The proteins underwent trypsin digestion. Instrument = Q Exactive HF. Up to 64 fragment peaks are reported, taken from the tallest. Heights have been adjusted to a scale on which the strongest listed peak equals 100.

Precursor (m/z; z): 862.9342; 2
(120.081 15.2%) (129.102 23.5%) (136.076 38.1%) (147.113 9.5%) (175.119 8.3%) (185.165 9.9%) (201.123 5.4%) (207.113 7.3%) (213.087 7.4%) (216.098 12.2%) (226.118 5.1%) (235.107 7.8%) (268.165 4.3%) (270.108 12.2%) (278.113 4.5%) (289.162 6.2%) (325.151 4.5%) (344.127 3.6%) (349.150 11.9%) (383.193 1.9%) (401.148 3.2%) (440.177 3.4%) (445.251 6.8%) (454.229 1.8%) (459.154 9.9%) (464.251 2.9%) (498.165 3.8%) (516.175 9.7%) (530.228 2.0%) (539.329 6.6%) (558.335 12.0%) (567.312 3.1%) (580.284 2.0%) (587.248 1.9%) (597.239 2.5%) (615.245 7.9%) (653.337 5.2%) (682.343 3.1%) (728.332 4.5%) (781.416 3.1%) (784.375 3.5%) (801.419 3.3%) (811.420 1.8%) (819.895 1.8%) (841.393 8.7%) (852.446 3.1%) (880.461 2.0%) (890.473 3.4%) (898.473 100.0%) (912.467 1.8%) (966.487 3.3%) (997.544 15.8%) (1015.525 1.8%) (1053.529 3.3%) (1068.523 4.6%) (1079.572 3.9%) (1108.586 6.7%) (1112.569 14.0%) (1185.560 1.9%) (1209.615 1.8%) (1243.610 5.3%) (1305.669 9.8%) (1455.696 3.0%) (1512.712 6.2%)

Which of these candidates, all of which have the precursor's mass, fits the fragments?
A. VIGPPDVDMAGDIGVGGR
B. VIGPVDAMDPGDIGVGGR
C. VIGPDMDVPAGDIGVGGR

Option C. b and y ion matches: 7 for A, 6 for B and 12 for C.

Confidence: confident
Ion assignments: y10+ 898.473, y11+ 997.544, y12+ 1112.569, internal-GPD 270.108, y6+ 558.335, a2+ 185.165, internal-PDMD 459.154, y1+ 175.119, y5+ 445.251, y16+ 1512.712, y3+ 289.162, y13+ 1243.610, internal-PAG 226.118, b7+ 728.332, internal-IGP 268.165, internal-PDM 344.127, y9+ 801.419, internal-GPDM 401.148, y15+ 1455.696, b5-H2O+ 464.251, y10-H2O+ 880.461, internal-IGPD 383.193, internal-PAGDI 454.229